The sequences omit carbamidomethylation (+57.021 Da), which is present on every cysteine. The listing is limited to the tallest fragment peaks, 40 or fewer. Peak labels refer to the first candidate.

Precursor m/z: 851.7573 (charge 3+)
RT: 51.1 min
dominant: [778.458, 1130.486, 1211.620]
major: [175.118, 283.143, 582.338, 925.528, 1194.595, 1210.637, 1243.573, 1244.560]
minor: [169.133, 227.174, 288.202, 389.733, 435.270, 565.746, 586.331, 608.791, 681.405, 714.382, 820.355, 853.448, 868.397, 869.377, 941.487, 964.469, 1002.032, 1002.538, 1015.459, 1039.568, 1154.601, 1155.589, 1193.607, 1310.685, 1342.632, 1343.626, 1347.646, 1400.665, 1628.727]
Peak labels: y1 = 175.118; y2 = 288.202; y3 = 435.270; y4 = 582.338; y5 = 681.405; y6 = 778.458; y6(2+) = 389.733; y7 = 925.528; y8 = 1039.568; y9 = 1154.601; y10 = 1211.620; y11 = 1310.685; b7 = 868.397; b8 = 1015.459; b9 = 1130.486; b9(2+) = 565.746; b10 = 1243.573; b11 = 1342.632; b14 = 1628.727; y10-NH3 = 1194.595; a2 = 283.143; b11+i = 1343.626
Hits:
#1 FYTREGNFDLVGN[+0.9840]NFPVFFIR (confidence 95%)
Modified residues: deamidation on N13; Elemental formula: C122H169N29O32; Precursor mass error: +0.5 ppm; Share of listed intensity explained: 72%; Bond coverage: 14 of 20; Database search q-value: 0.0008; Precursor neutral mass: 2552.250 Da; Order taken from the database: F1-N7

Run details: The biological source of the sample is Nicotiana benthamiana. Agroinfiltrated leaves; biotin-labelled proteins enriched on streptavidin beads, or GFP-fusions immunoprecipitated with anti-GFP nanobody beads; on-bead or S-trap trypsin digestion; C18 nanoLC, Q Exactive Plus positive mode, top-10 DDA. Experimental condition: material: leaf; treatment: vehicle (DMSO). Digestion: trypsin. The data were collected using HCD fragmentation.